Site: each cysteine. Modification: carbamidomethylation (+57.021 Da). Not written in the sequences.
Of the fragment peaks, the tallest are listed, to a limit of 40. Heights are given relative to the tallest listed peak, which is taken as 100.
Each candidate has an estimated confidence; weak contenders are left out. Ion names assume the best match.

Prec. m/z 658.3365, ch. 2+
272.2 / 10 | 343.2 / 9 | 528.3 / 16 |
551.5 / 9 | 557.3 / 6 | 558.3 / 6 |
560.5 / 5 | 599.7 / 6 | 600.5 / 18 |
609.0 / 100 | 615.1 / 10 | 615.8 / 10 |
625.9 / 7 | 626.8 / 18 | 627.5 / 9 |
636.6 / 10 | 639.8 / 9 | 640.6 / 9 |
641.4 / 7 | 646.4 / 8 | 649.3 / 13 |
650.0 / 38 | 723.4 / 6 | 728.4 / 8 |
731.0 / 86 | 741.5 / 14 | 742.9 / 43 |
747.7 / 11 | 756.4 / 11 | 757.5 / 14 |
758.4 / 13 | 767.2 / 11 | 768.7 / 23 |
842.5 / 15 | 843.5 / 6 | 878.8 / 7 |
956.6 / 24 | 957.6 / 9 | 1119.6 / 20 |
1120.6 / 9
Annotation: y2 = 272.2 | y3 = 343.2 | y5 = 528.3 | y10-H2O++ = 551.5 | b5-H2O = 557.3 | b5-NH3 = 558.3 | y10++ = 560.5 | y11++ = 609.0 | y6 = 627.5 | p-H2O++ = 649.3 | y7-H2O = 723.4 | y7 = 741.5 | y8 = 842.5 | y8 iso1 = 843.5 | y9 = 956.6 | y9 iso1 = 957.6 | y10 = 1119.6 | y10 iso1 = 1120.6
Sequences that fit:
* VPYNTNVNAAPR - 0.99
PTMs: none | Monoisotopic mass: 1314.6680 Da | Intensity explained: 43% | Source protein: Uncharacterized protein (CHLRE_14g610501v5, A0A2K3CX72) | Protein positions: 66-77 | Species: Chlamydomonas reinhardtii | Stretches of unproven order: N8-A9, P11-R12

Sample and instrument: Sample origin: Chlamydomonas reinhardtii. Sample conditions: run type: fraction series; strain: UTEX 2337 (cell wall-less); material: whole cells; extract: nuclear extract (CelLytic PN kit); method: size exclusion fractionation (BioSep-SEC-s4000), Orbitrap Fusion; fraction: 34. Proteins were proteolysed with trypsin. Fragments were measured at unit resolution, so match them within 0.5 m/z.